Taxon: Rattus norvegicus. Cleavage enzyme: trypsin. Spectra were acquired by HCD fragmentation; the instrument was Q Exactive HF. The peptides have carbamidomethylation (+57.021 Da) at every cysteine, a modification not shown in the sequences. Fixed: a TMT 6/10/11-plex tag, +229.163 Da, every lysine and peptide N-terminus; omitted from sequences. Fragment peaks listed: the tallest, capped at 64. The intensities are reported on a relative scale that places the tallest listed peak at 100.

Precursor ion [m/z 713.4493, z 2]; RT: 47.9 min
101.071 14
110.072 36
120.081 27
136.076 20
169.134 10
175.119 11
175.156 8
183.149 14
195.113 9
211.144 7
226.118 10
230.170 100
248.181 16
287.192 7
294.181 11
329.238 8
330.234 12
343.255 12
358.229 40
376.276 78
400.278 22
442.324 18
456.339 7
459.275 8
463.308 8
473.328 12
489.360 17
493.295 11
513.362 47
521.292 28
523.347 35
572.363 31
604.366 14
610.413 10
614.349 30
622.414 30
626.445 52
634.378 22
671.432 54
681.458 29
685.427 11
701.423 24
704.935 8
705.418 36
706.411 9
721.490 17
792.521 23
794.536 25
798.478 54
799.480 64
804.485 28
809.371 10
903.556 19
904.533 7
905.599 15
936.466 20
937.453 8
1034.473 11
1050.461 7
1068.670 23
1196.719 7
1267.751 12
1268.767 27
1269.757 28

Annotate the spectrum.
intact tag = 230.170; y1 = 376.276; b1 = 358.229; b4 = 705.418; y2 = 523.347; y3 = 622.414; b5 = 804.485; b2 = 521.292; imm(F) = 120.081; y7 = 1068.670; y5 = 792.521; b3 = 634.378; imm(Y) = 136.076; b6 = 903.556; y4 = 721.490; y6 = 905.599; imm(Q) = 101.071; a1 = 330.234; a2 = 493.295; precursor-NH3(2+) = 704.935

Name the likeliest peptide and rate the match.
{"QYLAVVFK": "almost certain"}

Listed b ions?
b1, b2, b3, b4, b5 and b6.

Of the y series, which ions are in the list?
y1, y2, y3, y4, y5, y6 and y7.

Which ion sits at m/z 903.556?
The m/z 903.556 peak is b6, meaning the first 6 residues (QYLAVV), charge 1+.

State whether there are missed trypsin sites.
No site was missed.